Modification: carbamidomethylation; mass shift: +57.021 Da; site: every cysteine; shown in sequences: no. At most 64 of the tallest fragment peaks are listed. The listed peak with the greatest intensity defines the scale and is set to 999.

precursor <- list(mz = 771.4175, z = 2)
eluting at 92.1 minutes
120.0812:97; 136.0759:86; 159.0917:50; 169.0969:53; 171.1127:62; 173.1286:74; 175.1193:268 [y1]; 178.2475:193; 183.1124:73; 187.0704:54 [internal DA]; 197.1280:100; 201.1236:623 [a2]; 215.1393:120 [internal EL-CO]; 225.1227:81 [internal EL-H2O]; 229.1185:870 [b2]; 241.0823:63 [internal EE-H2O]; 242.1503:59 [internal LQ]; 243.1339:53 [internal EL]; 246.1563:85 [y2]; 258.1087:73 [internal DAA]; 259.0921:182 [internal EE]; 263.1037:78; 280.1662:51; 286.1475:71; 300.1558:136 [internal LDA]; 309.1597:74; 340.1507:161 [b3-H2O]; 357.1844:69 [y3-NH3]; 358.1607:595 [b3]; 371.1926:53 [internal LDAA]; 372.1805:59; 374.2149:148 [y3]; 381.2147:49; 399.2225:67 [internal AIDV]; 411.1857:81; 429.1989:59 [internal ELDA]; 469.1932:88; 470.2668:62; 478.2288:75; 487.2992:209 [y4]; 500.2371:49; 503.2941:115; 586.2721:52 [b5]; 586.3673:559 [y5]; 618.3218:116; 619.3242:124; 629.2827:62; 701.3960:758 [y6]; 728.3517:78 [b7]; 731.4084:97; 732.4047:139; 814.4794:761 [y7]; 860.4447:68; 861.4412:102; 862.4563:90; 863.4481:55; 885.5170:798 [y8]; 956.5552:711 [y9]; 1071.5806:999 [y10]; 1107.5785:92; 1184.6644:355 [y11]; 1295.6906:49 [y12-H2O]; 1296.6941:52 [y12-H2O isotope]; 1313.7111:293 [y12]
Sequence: VEELDAAIDVLQAR
Probability correct: 0.90
Mods: none | Molecular formula: C66H112N18O24 | Theoretical neutral mass: 1540.8097 Da | Intensity explained: 79% | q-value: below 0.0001 | Protein's organism: Moorella thermoacetica | Neutral mass: 1540.820 Da

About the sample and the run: Source organism: Moorella thermoacetica ATCC 39073. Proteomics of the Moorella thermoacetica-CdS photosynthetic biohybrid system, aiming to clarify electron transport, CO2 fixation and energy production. Conditions of this sample: strain: ATCC 39073. Digestion was done with trypsin. Instrument and fragmentation method: Orbitrap Fusion Lumos, HCD.